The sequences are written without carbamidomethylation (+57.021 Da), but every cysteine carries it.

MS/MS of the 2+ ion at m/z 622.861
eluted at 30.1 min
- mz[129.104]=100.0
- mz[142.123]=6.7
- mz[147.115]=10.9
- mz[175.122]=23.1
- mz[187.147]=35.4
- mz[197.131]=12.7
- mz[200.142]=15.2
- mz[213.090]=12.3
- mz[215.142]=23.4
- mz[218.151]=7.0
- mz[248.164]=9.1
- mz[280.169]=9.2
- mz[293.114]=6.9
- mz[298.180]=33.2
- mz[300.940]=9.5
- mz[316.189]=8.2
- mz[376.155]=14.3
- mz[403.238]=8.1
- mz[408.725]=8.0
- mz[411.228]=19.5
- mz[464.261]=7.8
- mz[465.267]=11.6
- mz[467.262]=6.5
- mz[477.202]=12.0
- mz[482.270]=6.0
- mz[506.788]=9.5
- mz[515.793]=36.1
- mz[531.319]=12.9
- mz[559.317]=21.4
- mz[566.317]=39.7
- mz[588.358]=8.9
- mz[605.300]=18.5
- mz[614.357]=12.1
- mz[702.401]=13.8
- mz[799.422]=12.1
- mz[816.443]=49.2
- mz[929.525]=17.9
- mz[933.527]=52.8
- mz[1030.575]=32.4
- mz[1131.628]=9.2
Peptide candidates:
- ITTINNGKLDR [confident, 99%]
Chemical formula: C52H93N17O18 | Theoretical neutral mass: 1243.6884 Da | Bonds covered: 8 of 10 | Measured neutral mass: 1243.707 Da | Order not shown by the fragments: G7-K8, L9-D10
Peaks accounted for: y1+ = 175.12, y3+ = 403.24, y5+ = 588.36, y6+ = 702.40, y7+ = 816.44, y7++ = 408.73, y8+ = 929.53, y8++ = 465.27, y9+ = 1030.58, y9++ = 515.79, y10+ = 1131.63, y10++ = 566.32, b2+ = 215.14, b3+ = 316.19, y7-NH3+ = 799.42, y9-H2O++ = 506.79, b2-H2O+ = 197.13, b3-H2O+ = 298.18, a2+ = 187.15

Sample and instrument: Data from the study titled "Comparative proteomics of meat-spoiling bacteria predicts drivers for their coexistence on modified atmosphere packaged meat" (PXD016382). The sample: material: bacterial cells; medium: meat simulation medium; time: exponential growth phase. The enzyme used for digestion was trypsin. Spectra were acquired by HCD fragmentation; the instrument was Q Exactive HF-X.